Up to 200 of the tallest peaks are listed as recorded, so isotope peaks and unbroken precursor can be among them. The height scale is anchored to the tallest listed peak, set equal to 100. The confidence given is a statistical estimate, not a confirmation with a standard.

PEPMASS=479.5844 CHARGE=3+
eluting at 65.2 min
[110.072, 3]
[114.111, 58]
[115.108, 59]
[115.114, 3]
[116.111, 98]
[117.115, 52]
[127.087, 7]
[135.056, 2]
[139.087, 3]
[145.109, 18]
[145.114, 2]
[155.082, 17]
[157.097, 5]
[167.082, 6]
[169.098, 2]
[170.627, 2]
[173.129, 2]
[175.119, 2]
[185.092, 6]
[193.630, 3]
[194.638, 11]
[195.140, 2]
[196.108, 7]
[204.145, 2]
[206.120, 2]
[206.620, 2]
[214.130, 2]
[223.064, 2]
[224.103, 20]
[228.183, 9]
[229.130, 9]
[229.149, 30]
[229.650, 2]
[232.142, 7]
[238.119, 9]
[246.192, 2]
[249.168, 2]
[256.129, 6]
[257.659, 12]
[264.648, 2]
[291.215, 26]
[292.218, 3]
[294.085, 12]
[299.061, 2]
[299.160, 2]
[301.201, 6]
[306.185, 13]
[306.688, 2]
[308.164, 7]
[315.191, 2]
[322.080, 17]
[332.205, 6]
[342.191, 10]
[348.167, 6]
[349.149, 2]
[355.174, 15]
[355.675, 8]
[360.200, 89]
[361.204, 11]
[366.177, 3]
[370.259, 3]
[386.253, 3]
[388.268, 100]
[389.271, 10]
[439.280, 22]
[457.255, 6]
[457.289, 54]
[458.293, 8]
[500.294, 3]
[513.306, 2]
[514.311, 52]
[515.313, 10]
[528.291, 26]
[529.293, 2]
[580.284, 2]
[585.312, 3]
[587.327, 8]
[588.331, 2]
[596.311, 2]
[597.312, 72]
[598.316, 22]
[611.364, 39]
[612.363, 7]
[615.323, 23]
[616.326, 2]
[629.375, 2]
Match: [+144.1021]-SQPASIPGS[+79.9663]PK[+144.1021]
Reliability: 99%
Not ruled out: n/a
Chemical formula: C54[13C]6H102N15[15N]2O21P; Calculated mass: 1435.7316 Da; Error: -0.1 ppm; Share of listed intensity explained: 86%; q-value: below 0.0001; Source protein: Pleckstrin homology-like domain family B member 1 (Phldb1, Q6PDH0); Organism: Mus musculus; Precursor neutral mass: 1435.731 Da
Identified fragments: 291.215 = y1 | 388.268 = y2 | 194.638 = y2++ | 355.174 = y5++ | 232.142 = b1 | 360.200 = b2 | 457.255 = b3 | 528.291 = b4 | 615.323 = b5 | 370.259 = y2-H2O | 457.289 = y3-H3PO4 | 229.149 = y3-H3PO4++ | 514.311 = y4-H3PO4 | 257.659 = y4-H3PO4++ | 611.364 = y5-H3PO4 | 306.185 = y5-H3PO4++ | 342.191 = b2-H2O | 597.312 = b5-H2O | 204.145 = a1 | 332.205 = a2 | 500.294 = a4 | 587.327 = a5 | 127.087 = int. PG-CO | 155.082 = int. PG | 169.098 = int. PA | 238.119 = int. PAS-H2O | 256.129 = int. PAS | 322.080 = int. PGS[+79.9663] | 145.109 = cleaved tag | 114.111 = reporter | 115.108 = reporter | 115.114 = reporter | 116.111 = reporter | 117.115 = reporter | 195.140 = y2++ isotope | 229.650 = y3-H3PO4++ isotope | 292.218 = y1 isotope | 306.688 = y5-H3PO4++ isotope | 355.675 = y5++ isotope | 361.204 = b2 isotope | 389.271 = y2 isotope | 458.293 = y3-H3PO4 isotope | 515.313 = y4-H3PO4 isotope | 529.293 = b4 isotope | 588.331 = a5 isotope | 598.316 = b5-H2O isotope | 612.363 = y5-H3PO4 isotope | 616.326 = b5 isotope

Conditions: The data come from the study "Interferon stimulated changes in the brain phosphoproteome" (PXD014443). Biological source: Mus musculus. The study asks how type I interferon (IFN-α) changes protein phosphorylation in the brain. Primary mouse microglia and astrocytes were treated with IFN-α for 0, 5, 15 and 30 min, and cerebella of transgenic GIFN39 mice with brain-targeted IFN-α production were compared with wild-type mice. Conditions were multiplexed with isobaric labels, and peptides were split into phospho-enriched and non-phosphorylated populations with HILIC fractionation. Conditions of this sample: material: primary astrocytes; extract: singly phosphorylated peptides; fraction: 2. Protein cleavage by trypsin. MS/MS acquired on Q Exactive.